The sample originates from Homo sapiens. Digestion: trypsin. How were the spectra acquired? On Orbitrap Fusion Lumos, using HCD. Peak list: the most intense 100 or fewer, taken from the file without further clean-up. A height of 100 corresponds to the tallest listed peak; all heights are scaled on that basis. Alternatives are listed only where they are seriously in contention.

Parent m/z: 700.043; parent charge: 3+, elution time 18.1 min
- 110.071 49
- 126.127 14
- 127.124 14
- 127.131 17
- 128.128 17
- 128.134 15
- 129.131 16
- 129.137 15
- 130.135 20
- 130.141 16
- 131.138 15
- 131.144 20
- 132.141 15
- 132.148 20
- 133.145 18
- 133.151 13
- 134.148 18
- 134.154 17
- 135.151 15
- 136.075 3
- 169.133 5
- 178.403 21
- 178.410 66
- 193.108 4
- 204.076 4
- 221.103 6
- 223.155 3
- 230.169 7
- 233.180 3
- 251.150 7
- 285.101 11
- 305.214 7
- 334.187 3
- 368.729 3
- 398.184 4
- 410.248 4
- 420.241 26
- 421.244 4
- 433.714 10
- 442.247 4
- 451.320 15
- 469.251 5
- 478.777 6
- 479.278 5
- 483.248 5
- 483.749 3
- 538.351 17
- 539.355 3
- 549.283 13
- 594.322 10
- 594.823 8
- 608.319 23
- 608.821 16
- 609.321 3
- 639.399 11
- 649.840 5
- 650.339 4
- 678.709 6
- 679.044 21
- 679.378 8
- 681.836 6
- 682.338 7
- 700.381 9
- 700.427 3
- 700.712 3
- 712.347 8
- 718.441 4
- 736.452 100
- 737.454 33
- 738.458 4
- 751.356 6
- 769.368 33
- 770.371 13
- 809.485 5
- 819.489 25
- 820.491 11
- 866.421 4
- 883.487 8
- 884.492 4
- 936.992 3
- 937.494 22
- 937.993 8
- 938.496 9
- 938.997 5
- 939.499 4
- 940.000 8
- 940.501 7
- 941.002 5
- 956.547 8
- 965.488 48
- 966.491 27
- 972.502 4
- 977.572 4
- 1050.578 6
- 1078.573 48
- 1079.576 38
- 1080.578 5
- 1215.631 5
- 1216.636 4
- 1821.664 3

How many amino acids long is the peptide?
13 residues long.

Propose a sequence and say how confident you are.
(+304.21)-N(+0.98)EYGPVLHM(+15.99)PTSK(+304.21)
Estimated confidence: 0.99

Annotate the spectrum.
736.452: y4; 110.071: imm(H); 1078.573: b7; 965.488: b6; 1079.576: b7 iso1; 769.368: b4; 737.454: y4 iso1; 966.491: b6 iso1; 420.241: b1; 819.489: y5-CH4SO; 608.319: b8++; 937.494: a6; 130.135: reporter; 131.144: reporter; 132.148: reporter; 133.145: reporter; 134.148: reporter; 538.351: y2; 127.131: reporter; 134.154: reporter; 128.128: reporter; 130.141: reporter; 129.131: reporter; 608.821: b8++ iso1; 128.134: reporter; 132.141: reporter; 131.138: reporter; 451.320: y1; 135.151: reporter; 129.137: reporter; 127.124: reporter; 126.127: reporter; 770.371: b4 iso1; 549.283: b2; 133.151: reporter; 820.491: y5-CH4SO iso1; 285.101: int. HM(+15.99); 639.399: y3; 938.496: a6 iso1; 956.547: y6-CH4SO; 712.347: b3; 883.487: y5; 682.338: b9++ iso1; 305.214: tag ion; 251.150: int. LH; 681.836: b9++; 1050.578: a7; 678.709: p-CH4SO+++; 751.356: b4-H2O; 1080.578: b7 iso2; 1215.631: b8; 866.421: b5; 939.499: a6 iso2; 410.248: y5-CH4SO++; 442.247: y5++; 398.184: int. LHM(+15.99); 884.492: y5 iso1; 738.458: y4 iso2; 421.244: b1 iso1; 1216.636: b8 iso1; 718.441: y4-H2O; 368.729: y4++; 136.075: imm(Y); 539.355: y2 iso1; 223.155: int. LH-CO; 609.321: b8++ iso2

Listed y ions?
y1, y2, y3, y4 and y5.